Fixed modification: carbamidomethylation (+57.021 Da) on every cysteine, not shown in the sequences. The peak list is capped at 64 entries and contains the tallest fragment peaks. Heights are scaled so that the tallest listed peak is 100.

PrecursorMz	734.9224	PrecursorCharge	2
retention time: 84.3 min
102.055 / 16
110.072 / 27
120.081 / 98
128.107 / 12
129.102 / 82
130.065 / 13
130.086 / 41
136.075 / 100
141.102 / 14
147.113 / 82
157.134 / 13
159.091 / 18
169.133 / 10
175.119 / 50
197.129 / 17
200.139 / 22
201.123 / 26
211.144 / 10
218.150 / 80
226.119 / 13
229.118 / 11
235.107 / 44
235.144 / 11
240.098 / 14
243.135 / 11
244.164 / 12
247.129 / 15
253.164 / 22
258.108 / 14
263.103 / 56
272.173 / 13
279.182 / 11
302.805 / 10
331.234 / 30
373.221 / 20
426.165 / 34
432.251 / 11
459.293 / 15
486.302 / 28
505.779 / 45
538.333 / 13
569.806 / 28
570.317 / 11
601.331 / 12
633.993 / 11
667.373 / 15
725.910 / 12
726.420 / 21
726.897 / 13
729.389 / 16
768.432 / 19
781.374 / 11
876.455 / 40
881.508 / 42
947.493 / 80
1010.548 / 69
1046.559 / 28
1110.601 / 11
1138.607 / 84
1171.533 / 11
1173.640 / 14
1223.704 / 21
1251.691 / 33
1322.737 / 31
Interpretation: (+26.02)-IRLEETLEQLAK
Probability correct: 75%
Next best: something unlisted (25%)
Precursor neutral mass: 1467.830 Da
Ion assignments:
102.06 imm(E)
129.10 y(1)-H2O
130.09 y(1)-NH3
147.11 y(1)
200.14 y(2)-H2O
201.12 y(2)-NH3
218.15 y(2)
240.10 int EQ-H2O
243.14 int LE
258.11 int EQ
279.18 b(2)-NH3
331.23 y(3)
432.25 b(7)-H2O++
459.29 y(4)
505.78 b(8)++
538.33 b(4)
569.81 b(9)++
570.32 y(5)-H2O
667.37 b(5)
725.91 p-H2O++
768.43 b(6)
881.51 b(7)
1010.55 b(8)
1138.61 b(9)
1173.64 y(10)
1223.70 a(10)
1251.69 b(10)
1322.74 b(11)

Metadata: The material is from Mus musculus. Experimental condition: strain: C57BL/6; material: jejunum enterocytes. The peptides come from proteins digested with trypsin. The method of fragmentation was HCD.